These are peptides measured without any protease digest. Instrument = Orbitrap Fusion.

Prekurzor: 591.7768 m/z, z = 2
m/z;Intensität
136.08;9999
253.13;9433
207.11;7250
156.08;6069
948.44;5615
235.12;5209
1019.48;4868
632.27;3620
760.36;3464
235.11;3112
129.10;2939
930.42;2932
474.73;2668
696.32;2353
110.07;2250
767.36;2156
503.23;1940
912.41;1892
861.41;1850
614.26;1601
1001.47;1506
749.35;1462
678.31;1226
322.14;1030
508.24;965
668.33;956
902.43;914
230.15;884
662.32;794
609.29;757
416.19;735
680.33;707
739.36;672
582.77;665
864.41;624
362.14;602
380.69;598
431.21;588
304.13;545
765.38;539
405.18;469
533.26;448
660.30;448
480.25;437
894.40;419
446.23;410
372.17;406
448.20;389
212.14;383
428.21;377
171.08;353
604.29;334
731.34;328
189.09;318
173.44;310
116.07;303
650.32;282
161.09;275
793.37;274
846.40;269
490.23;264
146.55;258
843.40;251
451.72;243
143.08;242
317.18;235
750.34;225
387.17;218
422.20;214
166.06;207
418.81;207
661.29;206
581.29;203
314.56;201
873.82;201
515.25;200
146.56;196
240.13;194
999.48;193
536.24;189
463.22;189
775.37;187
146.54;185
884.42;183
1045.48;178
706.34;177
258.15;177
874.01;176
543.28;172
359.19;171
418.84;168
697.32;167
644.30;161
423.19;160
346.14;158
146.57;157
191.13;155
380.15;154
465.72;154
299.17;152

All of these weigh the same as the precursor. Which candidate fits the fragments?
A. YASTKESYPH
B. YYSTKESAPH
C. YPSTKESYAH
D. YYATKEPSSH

Which one? A, YASTKESYPH. Matches among the b and y ions: 18 for A, 5 for B, 4 for C and 2 for D.

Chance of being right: 99%
Fragment ions:
immonium H 110.07
immonium Y 136.08
y1+ 156.08
int ST-CO 161.09
int ST-H2O 171.08
int ST 189.09
a2+ 207.11
int TK-H2O 212.14
int TK 230.15
b2+ 235.11
y2-H2O+ 235.12
int KE-H2O 240.13
y2+ 253.13
int KE 258.15
int STK-H2O 299.17
b3-H2O+ 304.13
int STK 317.18
b3+ 322.14
int TKE 359.19
int ESY-H2O 362.14
y6-NH3++ 372.17
int ESY 380.15
y6++ 380.69
b4-H2O+ 405.18
y3+ 416.19
y7-H2O++ 422.20
b4+ 423.19
y7++ 431.21
int STKE 446.23
y8-H2O++ 465.72
y8++ 474.73
y4+ 503.23
int KESY 508.24
parent-H2O++ 582.77
y5-H2O+ 614.26
y5+ 632.27
b6-H2O+ 662.32
b6+ 680.33
a7+ 739.36
b7-H2O+ 749.35
b7-NH3+ 750.34
y6+ 760.36
b7+ 767.36
y7-H2O+ 843.40
y7+ 861.41
a8+ 902.43
b8-H2O+ 912.41
b8+ 930.42
y8+ 948.44
y9-H2O+ 1001.47
y9+ 1019.48